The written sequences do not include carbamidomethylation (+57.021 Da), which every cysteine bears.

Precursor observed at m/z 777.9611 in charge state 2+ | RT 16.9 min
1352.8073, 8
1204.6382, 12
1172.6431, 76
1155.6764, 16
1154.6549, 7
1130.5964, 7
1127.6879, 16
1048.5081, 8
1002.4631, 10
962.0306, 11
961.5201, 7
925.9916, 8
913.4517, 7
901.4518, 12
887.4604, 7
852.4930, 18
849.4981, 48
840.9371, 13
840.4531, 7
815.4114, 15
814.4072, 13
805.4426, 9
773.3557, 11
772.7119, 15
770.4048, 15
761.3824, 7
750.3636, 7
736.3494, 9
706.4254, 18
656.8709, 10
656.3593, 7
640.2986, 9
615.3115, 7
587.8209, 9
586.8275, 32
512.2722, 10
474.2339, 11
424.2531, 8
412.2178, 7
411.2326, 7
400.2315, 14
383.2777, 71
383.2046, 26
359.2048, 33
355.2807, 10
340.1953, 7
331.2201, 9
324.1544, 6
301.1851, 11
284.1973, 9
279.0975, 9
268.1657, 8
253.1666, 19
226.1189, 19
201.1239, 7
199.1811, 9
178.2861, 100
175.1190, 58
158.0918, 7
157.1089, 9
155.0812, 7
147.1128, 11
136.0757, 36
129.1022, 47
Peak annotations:
- 175.1190: y1 +R
- 400.2315: y4 +PGA
- 849.4981: y9
- 1172.6431: y12 +PPE
- 586.8275: y12 2+
- 383.2777: b3 +LLR
- 706.4254: b6 +PPE
- 157.1089: y1-H2O
- 158.0918: y1-NH3
- 383.2046: y4-NH3
- 961.5201: y10-NH3
- 656.3593: y13-NH3 2+
- 199.1811: a2
- 355.2807: a3
- 226.1189: internal-PGA
- 268.1657: internal-LPG
- 324.1544: internal-PPE
Sequences that fit:
#1 LLRPPEPAPALPGAR (good, 90%)
Molecular formula: C71H119N21O18
Theoretical neutral mass: 1553.9042 Da
Error: +2.2 ppm
Intensity explained: 39%
Bonds covered: 4 of 14
Neutral mass: 1553.908 Da

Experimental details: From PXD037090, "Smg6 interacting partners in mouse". Taxonomy: Mus musculus. Sample details: material: chromatoid body from testis; genotype: Smg6 germ-cell conditional knockout (Ngn3-Cre); extract: DDX4 immunoprecipitation (chromatoid body isolation). Digestion enzyme: trypsin. The mass spectrometer used was LTQ Orbitrap Elite, with HCD as the fragmentation method.